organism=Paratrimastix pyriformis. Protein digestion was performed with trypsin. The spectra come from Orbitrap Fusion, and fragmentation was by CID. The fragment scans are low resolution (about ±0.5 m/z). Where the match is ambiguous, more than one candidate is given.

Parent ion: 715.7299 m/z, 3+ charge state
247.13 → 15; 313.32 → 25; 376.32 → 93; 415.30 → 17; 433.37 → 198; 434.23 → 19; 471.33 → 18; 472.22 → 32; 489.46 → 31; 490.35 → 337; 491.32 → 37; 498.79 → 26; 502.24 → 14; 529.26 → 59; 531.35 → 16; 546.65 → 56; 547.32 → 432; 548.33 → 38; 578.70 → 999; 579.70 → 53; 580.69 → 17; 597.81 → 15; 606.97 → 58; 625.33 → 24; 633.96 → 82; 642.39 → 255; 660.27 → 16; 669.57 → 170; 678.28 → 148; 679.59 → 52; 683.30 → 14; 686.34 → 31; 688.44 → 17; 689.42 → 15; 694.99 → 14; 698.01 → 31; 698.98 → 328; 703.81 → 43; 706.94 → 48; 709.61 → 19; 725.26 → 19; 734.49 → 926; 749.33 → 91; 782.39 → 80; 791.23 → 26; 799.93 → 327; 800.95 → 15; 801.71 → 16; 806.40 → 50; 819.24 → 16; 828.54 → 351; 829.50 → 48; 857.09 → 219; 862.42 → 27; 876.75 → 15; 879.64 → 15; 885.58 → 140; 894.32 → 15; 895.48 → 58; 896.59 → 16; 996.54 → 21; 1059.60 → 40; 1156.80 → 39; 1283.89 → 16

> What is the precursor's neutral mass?
Multiplying (m/z − 1.00728) by 3 gives a neutral mass of 2144.168 Da.

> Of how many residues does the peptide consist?
Residue count: 19.

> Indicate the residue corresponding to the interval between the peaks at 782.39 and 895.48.
The residue mass of leucine or isoleucine (L/I) is 113.08, which matches the gap of 113.09.

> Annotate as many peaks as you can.
376.32: y1 +K[TMT6plex]
433.37: y2 +G
490.35: y3 +G
547.32: y4 +G
678.28: y5 +M
749.33: y6 +A
862.42: y7 +L
472.22: b3 +[TMT6plex]-NAG
782.39: b7
895.48: b8 +L
996.54: b9 +T
498.79: b9++
606.97: b11++ +TD
642.39: b12++ +A
698.98: b13++ +L
734.49: b14++ +A
799.93: b15++ +M
828.54: b16++ +G
885.58: b18++ +GG
857.09: b17++ or y17-H2O++
434.23: y2 M+1
491.32: y3 M+1
548.33: y4 M+1
896.59: b8 M+1

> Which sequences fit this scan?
{"[TMT6plex]-NAGGPGVLTTDALAMGGGK[TMT6plex]": "high"}

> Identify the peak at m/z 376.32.
The signal at m/z 376.32 corresponds to y1, namely the last residue (K), charge 1+.

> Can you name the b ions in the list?
b3, b7, b8, b9, b11, b12, b13, b14, b15, b16 and b18.

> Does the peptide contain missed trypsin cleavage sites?
It has none.